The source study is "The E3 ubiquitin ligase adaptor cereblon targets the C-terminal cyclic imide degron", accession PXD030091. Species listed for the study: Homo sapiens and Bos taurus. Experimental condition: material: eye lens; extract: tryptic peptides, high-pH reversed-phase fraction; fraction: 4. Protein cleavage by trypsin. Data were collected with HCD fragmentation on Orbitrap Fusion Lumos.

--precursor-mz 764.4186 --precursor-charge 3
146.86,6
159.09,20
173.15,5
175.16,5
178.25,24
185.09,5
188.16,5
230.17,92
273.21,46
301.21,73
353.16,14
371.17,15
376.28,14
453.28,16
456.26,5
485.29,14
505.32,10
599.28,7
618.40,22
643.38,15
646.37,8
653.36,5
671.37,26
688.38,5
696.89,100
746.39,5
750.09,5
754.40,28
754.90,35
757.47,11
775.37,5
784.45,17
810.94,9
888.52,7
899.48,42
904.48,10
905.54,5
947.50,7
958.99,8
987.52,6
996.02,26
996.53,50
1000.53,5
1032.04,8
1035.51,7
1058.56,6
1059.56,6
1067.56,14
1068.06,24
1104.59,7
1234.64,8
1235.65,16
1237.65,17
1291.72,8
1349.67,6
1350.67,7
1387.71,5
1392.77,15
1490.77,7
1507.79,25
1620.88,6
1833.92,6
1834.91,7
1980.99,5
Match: [TMT6plex]-APSWIDTGLSEMRLEK[TMT6plex]
Posterior probability: 0.99
Elemental formula: C96[13C]8H169N23[15N]2O30S | Calculated mass: 2290.2397 Da | Precursor error: -2.5 ppm | Intensity explained: 78% | Cleavages seen: 11 of 15 | From protein: Alpha-crystallin B chain (CRYAB, P02510) | Species: Bos taurus | Neutral mass: 2290.234 Da | Order taken from the database: G8-E11, M12-R13
What each peak is: 159.09 imm(W), 185.09 internal PS, 230.17 whole tag, 273.21 a1, 301.21 b1, 353.16 internal PSW-H2O, 371.17 internal PSW, 376.28 y1, 453.28 y5^2+, 485.29 b3, 505.32 y2, 599.28 internal PSWID, 618.40 y3, 643.38 a4, 646.37 y9^2+, 653.36 b4-H2O, 671.37 b4, 688.38 y10-NH3^2+, 696.89 y10^2+, 754.40 y11^2+, 754.90 y11^2+ iso1, 757.47 y4-NH3, 784.45 b5, 810.94 y12^2+, 888.52 y5-NH3, 899.48 b6, 905.54 y5, 947.50 y14^2+, 996.02 y15^2+, 996.53 y15^2+ iso1, 1000.53 b7, 1104.59 y7-NH3, 1291.72 y9, 1392.77 y10, 1490.77 y11-NH3, 1507.79 y11, 1620.88 y12